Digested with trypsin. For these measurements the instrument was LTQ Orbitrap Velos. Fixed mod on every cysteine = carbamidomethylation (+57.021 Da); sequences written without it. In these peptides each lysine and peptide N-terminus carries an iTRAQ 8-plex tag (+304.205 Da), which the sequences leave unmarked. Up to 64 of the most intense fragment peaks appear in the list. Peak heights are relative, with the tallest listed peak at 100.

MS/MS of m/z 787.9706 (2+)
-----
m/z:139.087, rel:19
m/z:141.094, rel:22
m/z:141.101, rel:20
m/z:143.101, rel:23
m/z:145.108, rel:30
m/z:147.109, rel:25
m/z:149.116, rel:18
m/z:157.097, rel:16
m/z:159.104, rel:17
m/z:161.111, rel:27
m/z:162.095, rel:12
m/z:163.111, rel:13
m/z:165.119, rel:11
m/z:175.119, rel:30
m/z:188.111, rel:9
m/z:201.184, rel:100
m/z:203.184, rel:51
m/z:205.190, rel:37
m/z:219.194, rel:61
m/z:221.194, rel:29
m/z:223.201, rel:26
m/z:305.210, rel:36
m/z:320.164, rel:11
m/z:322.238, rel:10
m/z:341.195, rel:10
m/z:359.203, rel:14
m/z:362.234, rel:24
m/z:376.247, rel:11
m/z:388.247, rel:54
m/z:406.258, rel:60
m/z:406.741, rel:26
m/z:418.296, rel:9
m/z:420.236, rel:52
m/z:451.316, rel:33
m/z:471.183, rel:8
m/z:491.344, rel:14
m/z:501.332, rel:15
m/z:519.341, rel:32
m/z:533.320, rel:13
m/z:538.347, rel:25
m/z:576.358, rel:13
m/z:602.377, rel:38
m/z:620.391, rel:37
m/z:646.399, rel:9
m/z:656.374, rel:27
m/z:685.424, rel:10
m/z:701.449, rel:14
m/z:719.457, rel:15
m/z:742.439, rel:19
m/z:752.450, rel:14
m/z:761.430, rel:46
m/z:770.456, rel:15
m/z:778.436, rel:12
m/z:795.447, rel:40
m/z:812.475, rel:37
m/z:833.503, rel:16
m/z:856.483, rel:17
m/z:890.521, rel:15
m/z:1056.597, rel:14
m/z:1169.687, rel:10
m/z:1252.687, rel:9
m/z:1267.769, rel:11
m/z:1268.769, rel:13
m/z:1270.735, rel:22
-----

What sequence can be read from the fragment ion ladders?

From precursor m/z 787.9706 and charge 2+, the neutral mass comes to 1573.927 Da.

Reading from the C-terminal end, the y series starts at water plus a proton (19.018):
y1 451.316: +432.298 = K(+304.21)
y2 538.347: +87.031 = S
y3 685.424: +147.077 = F
y4 742.439: +57.015 = G
y5 856.483: +114.044 = N
y7 1056.597: +200.114 = a gap that may be L/I + S, or T + V (this step gives no order)
y8 1169.687: +113.090 = L/I
Step from the last y ion to MH+: 405.25 = T with the terminal +304.21

b series, read from the N-terminus, beginning at a proton (1.007):
b1 406.258: +405.251 = T with the terminal +304.21
b2 519.341: +113.083 = L/I
b3 620.391: +101.050 = T
b4 719.457: +99.066 = V
b5 833.503: +114.046 = N
b6 890.521: +57.018 = G
Gap between the last b ion and the whole peptide (MH+, less water): 666.40 = residues left unassigned

This spectrum was matched to TLTVNGFSK, which has a computed mass of 1573.929 Da. The masses do not tell L from I, so that choice is not read from the ladders.

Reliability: almost certain
Peak annotations:
451.316,y1 +K
538.347,y2 +S
685.424,y3 +F
742.439,y4 +G
856.483,y5 +N
1056.597,y7 +TV
1169.687,y8 +L
406.258,b1 +T
519.341,b2 +L
620.391,b3 +T
719.457,b4 +V
833.503,b5 +N
890.521,b6 +G
420.236,y5-NH3++
501.332,b2-H2O
602.377,b3-H2O
701.449,b4-H2O
491.344,a2
305.210,whole tag